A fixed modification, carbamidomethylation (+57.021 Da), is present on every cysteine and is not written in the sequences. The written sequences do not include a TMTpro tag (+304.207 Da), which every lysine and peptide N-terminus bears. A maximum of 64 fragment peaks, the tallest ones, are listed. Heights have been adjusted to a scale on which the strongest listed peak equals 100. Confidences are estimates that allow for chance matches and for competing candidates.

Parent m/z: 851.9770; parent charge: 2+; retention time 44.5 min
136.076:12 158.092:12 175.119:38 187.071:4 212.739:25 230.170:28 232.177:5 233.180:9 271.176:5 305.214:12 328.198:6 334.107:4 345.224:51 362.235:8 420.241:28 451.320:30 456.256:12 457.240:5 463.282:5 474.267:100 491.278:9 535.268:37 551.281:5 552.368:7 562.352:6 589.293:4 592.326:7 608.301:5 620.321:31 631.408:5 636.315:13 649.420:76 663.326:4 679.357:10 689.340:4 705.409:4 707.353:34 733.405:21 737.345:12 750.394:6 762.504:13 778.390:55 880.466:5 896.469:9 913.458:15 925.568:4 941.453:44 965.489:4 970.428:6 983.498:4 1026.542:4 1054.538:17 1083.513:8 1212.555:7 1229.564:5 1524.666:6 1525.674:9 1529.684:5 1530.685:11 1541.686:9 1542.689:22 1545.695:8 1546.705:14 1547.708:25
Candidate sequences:
1) DDTAAYLPTK	very high, 99%
Error: -2.3 ppm
Matched intensity: 43%
Bonds covered: 9 of 9
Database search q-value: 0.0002
Stretches of unproven order: none
Assigned peaks:
- y1, 451.320
- y2, 552.368
- y3, 649.420
- y4, 762.504
- y5, 925.568
- y5(2+), 463.282
- b1, 420.241
- b2, 535.268
- b3, 636.315
- b4, 707.353
- b5, 778.390
- b6, 941.453
- b7, 1054.538
- y3-H2O, 631.408
- b4-H2O, 689.340
- a4, 679.357
- a5, 750.394
- a6, 913.458
- a7, 1026.542
- imm(Y), 136.076
- cleaved tag, 305.214

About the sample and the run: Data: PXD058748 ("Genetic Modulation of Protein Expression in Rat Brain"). This sample is of Rattus norvegicus origin. The sample: material: whole brain. The proteins were cleaved with trypsin. The measurements used Orbitrap Fusion as the mass spectrometer and HCD for fragmentation.